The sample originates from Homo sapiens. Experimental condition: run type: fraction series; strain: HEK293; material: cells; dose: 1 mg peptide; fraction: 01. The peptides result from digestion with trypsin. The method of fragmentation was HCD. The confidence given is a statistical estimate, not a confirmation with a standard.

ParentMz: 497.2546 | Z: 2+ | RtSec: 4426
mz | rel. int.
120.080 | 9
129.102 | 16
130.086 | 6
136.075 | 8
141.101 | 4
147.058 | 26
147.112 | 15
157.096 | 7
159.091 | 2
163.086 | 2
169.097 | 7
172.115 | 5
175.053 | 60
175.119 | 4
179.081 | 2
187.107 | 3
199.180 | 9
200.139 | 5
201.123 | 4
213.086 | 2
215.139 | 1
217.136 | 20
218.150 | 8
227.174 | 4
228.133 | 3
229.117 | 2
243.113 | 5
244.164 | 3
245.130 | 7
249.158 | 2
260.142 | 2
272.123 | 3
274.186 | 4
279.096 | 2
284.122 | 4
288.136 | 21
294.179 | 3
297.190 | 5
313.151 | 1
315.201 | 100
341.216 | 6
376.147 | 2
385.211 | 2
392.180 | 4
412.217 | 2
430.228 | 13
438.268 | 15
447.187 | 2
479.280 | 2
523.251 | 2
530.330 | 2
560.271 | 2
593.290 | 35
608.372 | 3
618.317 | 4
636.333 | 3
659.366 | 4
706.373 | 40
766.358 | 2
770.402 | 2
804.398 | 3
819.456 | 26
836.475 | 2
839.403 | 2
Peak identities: 147.112 y1 +K, 218.150 y2 +A, 315.201 y3 +P, 430.228 y4 +D, 593.290 y5 +Y, 706.373 y6 +I, 819.456 y7 +L, 175.053 b1 +[+43.0058]-M, 288.136 b2 +L, 129.102 y1-H2O, 130.086 y1-NH3, 200.139 y2-H2O, 201.123 y2-NH3, 297.190 y3-H2O, 412.217 y4-H2O, 147.058 a1, 260.142 a2, 141.101 internal PA-CO, 169.097 internal PA, 199.180 internal LI-CO, 213.086 internal DP, 227.174 internal LI, 279.096 internal YD, 284.122 internal DPA, 376.147 internal YDP, 392.180 internal IYD, 447.187 internal YDPA, 136.075 Y immonium
Leading candidate: [+43.0058]-MLIYDPAK - 0.99
Mods: carbamylation on the N-terminus | Calculated monoisotopic mass: 992.5001 Da | Precursor mass error: -5.5 ppm | Matched intensity: 75% | Taxon: Homo sapiens | Residues whose order the peaks leave open: none